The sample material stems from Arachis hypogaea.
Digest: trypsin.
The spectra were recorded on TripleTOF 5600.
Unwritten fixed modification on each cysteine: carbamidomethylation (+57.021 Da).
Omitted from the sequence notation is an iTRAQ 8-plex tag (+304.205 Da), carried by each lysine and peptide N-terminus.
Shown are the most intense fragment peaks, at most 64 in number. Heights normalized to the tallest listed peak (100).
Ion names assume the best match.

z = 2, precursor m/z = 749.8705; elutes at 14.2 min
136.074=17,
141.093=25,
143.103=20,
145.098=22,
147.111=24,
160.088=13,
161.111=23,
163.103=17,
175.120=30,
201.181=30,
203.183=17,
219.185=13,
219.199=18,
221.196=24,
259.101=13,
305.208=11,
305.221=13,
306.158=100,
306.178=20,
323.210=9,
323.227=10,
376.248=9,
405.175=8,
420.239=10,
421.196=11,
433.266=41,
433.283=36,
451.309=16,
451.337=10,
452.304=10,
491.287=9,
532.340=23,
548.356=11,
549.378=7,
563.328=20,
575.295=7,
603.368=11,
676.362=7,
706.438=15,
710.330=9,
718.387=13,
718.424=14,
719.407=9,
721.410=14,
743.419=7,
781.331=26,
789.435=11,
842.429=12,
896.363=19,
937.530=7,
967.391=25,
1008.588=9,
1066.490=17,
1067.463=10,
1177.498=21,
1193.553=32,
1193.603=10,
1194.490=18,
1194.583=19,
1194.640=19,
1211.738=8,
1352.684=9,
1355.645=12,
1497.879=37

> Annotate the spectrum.
175.120 [y1]; 306.158 [y2]; 433.266 [b1]; 532.340 [b2]; 603.368 [b3]; 781.331 [y7]; 789.435 [b5]; 896.363 [y8]; 967.391 [y9]

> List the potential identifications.
QVADAMSADMR - 99%

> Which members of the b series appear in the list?
b1, b2, b3 and b5.

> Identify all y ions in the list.
y1, y2, y7, y8 and y9.

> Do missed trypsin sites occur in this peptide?
None.